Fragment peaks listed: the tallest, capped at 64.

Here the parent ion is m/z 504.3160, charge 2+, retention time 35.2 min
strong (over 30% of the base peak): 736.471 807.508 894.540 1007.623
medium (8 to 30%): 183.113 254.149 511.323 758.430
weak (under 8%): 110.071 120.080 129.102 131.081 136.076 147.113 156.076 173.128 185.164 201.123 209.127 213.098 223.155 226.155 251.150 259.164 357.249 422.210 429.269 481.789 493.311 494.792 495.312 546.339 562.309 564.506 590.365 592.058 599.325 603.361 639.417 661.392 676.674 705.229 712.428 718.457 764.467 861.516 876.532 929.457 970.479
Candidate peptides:
  ISAPKPGPLK - 0.99
Modified residues: none
Formula: C47H82N12O12
Bond coverage: 7 of 9
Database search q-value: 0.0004
Protein: Cytoskeleton-associated protein 5 (CKAP5, Q14008)
Location: 535-544
Observed mass: 1006.617 Da
Stretches of unproven order: P6-G7, P8-L9
Peaks accounted for: y1 = 147.113, y3 = 357.249, y5 = 511.323, y6 = 639.417, y7 = 736.471, y8 = 807.508, y9 = 894.540, b2 = 201.123, b9 = 861.516, y1-18 = 129.102, y9-18 = 876.532, b2-18 = 183.113, b3-18 = 254.149, a2 = 173.128, precursor-18^2+ = 495.312, precursor = 1007.623, int(PK) = 226.155, int(PKPGPL) = 590.365

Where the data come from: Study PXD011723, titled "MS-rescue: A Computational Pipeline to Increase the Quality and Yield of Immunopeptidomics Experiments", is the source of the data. The analysed material came from Homo sapiens. Proteolytic digestion was not part of the sample preparation. The measurements were made on Orbitrap Fusion Lumos.